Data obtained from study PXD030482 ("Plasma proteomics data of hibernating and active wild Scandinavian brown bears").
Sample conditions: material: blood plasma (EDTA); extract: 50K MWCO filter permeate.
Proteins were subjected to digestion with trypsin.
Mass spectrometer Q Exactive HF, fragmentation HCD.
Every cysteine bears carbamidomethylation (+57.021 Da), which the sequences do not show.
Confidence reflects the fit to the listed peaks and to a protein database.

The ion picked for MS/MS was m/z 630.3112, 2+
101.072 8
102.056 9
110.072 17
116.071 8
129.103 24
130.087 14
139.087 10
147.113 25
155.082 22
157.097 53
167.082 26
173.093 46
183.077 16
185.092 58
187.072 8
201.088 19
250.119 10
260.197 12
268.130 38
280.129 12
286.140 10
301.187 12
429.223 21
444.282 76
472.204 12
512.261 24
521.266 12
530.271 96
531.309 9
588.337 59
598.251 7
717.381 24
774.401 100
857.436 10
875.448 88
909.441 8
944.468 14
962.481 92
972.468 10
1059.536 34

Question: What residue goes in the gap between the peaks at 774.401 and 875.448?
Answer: For a gap of 101.047, the match is threonine (T), with residue mass 101.048.

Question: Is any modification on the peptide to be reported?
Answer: The answer is no.

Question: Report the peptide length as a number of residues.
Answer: The peptide is 13 residues long.

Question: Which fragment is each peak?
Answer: {"102.056": "a1", "129.103": "y1-H2O", "130.087": "y1-NH3", "147.113": "y1", "157.097": "internal PS-CO", "167.082": "internal PS-H2O", "173.093": "a2", "183.077": "b2-H2O", "185.092": "internal PS", "187.072": "internal GE", "201.088": "b2", "260.197": "y2", "268.130": "internal PST-H2O", "280.129": "b3-H2O", "286.140": "internal PST", "429.223": "y9-H2O^2", "444.282": "y4", "472.204": "internal PSTGE", "521.266": "y11-H2O^2", "530.271": "y11^2", "588.337": "y6", "717.381": "y7", "774.401": "y8", "857.436": "y9-H2O", "875.448": "y9", "944.468": "y10-H2O", "962.481": "y10", "1059.536": "y11"}

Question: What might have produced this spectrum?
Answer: EAPSTGEGSPSLK
Posterior probability: 0.99

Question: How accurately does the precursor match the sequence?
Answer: Calculated m/z: 630.3093; error: +3.0 ppm.

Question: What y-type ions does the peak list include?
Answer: y1, y2, y4, y6, y7, y8, y9, y10 and y11.